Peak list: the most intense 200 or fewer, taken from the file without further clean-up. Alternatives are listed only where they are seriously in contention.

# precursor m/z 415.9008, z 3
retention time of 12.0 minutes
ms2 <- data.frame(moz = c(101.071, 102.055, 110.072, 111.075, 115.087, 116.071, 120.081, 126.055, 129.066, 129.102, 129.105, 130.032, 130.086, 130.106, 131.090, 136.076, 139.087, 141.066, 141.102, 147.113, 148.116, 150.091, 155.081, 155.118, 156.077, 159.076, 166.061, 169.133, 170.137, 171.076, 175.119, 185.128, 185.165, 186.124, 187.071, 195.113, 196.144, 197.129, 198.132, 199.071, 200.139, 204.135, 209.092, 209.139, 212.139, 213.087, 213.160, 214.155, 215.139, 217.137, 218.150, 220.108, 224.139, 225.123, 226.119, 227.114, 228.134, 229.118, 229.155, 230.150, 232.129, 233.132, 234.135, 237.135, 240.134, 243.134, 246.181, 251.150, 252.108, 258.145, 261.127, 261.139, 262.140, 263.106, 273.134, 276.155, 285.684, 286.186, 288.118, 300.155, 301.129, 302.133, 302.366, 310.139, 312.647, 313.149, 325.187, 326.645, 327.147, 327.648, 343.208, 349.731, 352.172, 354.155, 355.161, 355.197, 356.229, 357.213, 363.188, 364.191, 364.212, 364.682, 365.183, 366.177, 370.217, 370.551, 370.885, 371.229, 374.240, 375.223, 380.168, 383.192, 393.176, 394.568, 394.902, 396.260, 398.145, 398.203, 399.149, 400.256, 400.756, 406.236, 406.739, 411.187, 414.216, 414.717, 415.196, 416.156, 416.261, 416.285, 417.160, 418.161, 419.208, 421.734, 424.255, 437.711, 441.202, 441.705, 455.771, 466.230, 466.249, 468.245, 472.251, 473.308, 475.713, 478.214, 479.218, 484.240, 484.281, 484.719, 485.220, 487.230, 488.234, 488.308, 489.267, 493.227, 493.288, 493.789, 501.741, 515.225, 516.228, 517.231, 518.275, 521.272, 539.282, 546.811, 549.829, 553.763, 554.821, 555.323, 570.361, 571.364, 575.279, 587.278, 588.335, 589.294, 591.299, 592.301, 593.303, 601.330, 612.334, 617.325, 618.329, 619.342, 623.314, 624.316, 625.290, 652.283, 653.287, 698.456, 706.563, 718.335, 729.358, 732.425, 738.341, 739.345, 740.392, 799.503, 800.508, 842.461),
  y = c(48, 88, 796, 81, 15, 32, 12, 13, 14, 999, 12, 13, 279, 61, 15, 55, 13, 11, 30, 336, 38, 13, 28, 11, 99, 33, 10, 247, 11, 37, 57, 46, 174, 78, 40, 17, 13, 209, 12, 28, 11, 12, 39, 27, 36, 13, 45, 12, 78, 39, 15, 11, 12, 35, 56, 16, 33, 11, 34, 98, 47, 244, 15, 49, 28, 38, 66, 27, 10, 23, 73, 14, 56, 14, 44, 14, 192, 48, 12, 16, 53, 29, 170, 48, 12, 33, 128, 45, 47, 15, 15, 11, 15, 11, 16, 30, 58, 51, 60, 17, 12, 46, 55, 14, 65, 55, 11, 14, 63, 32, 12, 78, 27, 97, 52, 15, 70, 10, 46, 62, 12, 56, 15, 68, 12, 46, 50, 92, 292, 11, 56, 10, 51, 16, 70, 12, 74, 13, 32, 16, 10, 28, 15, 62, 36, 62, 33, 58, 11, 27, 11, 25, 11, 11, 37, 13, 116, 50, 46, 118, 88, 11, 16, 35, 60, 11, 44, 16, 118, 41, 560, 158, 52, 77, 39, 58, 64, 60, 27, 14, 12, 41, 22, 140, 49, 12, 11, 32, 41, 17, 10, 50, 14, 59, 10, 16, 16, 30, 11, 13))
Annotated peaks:
m/z 101.071: imm Q
m/z 102.055: imm E
m/z 129.102: y1-H2O
m/z 130.086: y1-NH3
m/z 131.090: y1-NH3 iso1
m/z 147.113: y1
m/z 148.116: y1 iso1
m/z 197.129: b2-CH4SO
m/z 198.132: b2-CH4SO iso1
m/z 229.155: y2-NH3
m/z 233.132: a2
m/z 234.135: a2 iso1
m/z 246.181: y2
m/z 261.127: b2
m/z 285.684: y5 2+
m/z 286.186: y5 2+ iso1
m/z 288.118: internal GET
m/z 300.155: internal LGE
m/z 325.187: internal PVQ
m/z 349.731: y6 2+
m/z 356.229: y3-H2O
m/z 357.213: y3-NH3
m/z 374.240: y3
m/z 383.192: b4-CH4SO
m/z 394.568: precursor-CH4SO 3+
m/z 394.902: precursor-CH4SO 3+ iso1
m/z 400.256: y7 2+
m/z 400.756: y7 2+ iso1
m/z 424.255: internal PVQV
m/z 455.771: y8-H2O 2+
m/z 473.308: y4
m/z 484.240: b5-CH4SO
m/z 484.281: y9-H2O 2+
m/z 493.288: y9 2+
m/z 493.789: y9 2+ iso1
m/z 549.829: y10 2+
m/z 570.361: y5
m/z 571.364: y5 iso1
m/z 612.334: b6-CH4SO
m/z 698.456: y6
m/z 799.503: y7
m/z 800.508: y7 iso1
Proposed sequence: M(ox)LGETKPVQVK (confidence 0.99)
Modified residues: oxidation on M1
Error: +0.6 ppm
Precursor neutral mass: 1244.681 Da
Peptide ends: one end was not made by the enzyme
Residues whose order the peaks leave open: G3-E4

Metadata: Species: Legionella pneumophila. Protein cleavage by trypsin. Run on Q Exactive, fragmented with HCD.